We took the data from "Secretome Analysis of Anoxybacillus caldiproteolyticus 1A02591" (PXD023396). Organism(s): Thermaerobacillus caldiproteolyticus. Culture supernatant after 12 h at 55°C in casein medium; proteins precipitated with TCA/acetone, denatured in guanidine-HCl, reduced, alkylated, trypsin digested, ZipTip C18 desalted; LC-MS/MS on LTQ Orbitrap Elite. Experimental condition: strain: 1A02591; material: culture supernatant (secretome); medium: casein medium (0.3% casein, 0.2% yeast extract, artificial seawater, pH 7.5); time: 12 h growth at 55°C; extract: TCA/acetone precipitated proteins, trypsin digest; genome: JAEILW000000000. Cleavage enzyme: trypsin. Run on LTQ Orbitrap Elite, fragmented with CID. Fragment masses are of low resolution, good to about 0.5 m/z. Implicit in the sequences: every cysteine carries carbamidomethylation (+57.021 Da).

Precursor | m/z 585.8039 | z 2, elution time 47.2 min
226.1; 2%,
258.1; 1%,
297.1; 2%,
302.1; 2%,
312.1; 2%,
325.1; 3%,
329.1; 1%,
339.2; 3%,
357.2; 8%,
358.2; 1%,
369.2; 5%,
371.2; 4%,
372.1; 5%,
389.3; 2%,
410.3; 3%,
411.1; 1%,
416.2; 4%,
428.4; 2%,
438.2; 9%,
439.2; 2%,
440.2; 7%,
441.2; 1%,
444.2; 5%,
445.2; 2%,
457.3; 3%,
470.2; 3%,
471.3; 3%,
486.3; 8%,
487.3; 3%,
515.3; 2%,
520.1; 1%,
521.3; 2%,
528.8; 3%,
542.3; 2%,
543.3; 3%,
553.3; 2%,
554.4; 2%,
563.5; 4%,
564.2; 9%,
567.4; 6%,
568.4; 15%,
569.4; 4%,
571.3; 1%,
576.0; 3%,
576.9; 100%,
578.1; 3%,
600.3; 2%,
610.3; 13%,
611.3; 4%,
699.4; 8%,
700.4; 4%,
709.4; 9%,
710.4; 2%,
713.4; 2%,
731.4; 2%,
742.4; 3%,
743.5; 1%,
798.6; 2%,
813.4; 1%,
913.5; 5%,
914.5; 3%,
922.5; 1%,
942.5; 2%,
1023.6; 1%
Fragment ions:
312.1 → y_2
369.2 → y_3
440.2 → y_4
553.3 → y_5
610.3 → y_6
709.4 → y_7
913.5 → y_9
457.3 → y_9^2+
521.3 → y_10^2+
731.4 → b_7
297.1 → b_3-H2O
444.2 → b_4-H2O
543.3 → b_5-H2O
600.3 → b_6-H2O
713.4 → b_7-H2O
576.9 → parent-H2O^2+
441.2 → y_4 isotope
611.3 → y_6 isotope
710.4 → y_7 isotope
914.5 → y_9 isotope
Peptide matches:
1. EQGFVGLAGHR (secure)
Modified residues: none | Theoretical neutral mass: 1169.5942 Da | Bond coverage: 8 of 10 | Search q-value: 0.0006 | Protein: Phosphoserine aminotransferase (serC, A0A7V9Z663) | Protein positions: 317-327 | Protein's organism: Thermaerobacillus caldiproteolyticus | Order not fixed by the main ion series: G3-F4, H10-R11